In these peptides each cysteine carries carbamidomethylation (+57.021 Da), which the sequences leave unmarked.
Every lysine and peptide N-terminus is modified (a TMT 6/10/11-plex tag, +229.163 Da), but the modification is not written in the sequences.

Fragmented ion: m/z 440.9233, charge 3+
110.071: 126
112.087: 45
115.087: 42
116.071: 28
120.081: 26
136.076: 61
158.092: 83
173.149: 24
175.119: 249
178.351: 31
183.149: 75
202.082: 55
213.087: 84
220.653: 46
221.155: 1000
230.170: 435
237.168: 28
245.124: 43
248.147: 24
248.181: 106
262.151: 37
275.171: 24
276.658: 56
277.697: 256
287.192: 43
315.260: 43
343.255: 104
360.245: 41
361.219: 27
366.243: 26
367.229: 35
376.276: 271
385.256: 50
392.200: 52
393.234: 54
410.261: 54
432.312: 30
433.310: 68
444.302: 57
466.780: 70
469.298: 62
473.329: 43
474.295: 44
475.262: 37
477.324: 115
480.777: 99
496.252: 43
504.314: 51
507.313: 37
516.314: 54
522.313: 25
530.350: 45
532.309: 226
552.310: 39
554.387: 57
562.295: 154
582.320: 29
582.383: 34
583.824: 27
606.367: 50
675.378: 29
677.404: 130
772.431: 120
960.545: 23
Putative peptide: YRPISNVSR, 99%
Precursor error: -2.4 ppm; Bonds covered: 8 of 8; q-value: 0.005; Species: Mus musculus; Neutral mass: 1319.748 Da; Specificity: one end was not made by the enzyme
What each peak is: 230.17 = cleaved tag | 175.12 = y1 | 532.31 = b2-NH3 | 562.30 = y5 | 772.43 = y7 | 480.78 = b6²⁺ | 158.09 = y1-NH3 | 136.08 = imm Y | 393.23 = b1 | 112.09 = imm R-NH3 | 245.12 = y2-NH3 | 262.15 = y2 | 475.26 = y4 | 675.38 = y6 | 361.22 = y3 | 275.17 = b2²⁺ | 960.55 = b6

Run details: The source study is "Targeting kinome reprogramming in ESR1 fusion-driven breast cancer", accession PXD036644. The study's record names Homo sapiens and Mus musculus. Sample details: material: patient-derived xenograft tumor; clinical group: ER-positive breast cancer; fraction: 04. Protein cleavage by trypsin. Instrument = LTQ Orbitrap; fragmentation = HCD.